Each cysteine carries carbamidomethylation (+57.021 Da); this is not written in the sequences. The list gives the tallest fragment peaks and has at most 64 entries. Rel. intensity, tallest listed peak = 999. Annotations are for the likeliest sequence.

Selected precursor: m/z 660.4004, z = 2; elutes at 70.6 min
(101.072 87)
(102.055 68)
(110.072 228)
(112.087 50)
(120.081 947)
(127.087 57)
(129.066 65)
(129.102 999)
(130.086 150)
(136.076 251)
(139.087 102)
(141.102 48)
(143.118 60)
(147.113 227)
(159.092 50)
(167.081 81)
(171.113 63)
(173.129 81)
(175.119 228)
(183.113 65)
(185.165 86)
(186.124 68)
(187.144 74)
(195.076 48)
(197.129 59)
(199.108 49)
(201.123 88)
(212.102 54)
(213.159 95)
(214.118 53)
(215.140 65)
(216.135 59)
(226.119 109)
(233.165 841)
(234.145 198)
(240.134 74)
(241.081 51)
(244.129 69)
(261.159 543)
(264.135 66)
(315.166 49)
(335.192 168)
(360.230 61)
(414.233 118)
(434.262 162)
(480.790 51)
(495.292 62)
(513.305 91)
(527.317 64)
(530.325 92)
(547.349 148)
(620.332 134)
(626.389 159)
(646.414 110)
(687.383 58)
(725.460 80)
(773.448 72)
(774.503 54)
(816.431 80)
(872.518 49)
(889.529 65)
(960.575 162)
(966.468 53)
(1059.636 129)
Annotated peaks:
mz,ion
147.113,y1 +K
234.145,y2 +S
335.192,y3 +T
434.262,y4 +V
547.349,y5 +I
646.414,y6 +V
774.503,y7 +K
889.529,y8 +D
960.575,y9 +A
480.790,y9++
1059.636,y10 +V
530.325,y10++
261.159,b2 +FL
360.230,b3 +V
773.448,b7
129.102,y1-H2O
130.086,y1-NH3
216.135,y2-H2O
872.518,y8-NH3
233.165,a2
143.118,internal VA-CO
171.113,internal VA
173.129,internal VT-CO
183.113,internal VT-H2O
185.165,internal LV-CO
201.123,internal VT
213.159,internal LV
244.129,internal DK
315.166,internal ADK
414.233,internal VADK
120.081,imm. F
Suggested sequence: FLVADKVIVTSK
Probability: 0.99
Explained intensity: 68% | Backbone bonds with an ion: 10 of 11 | Protein: Endoplasmin (HSP90B1, P14625) | Protein positions: 203-214 | Stretches of unproven order: F1-L2

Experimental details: Material from Homo sapiens was analysed. Fragmented using HCD.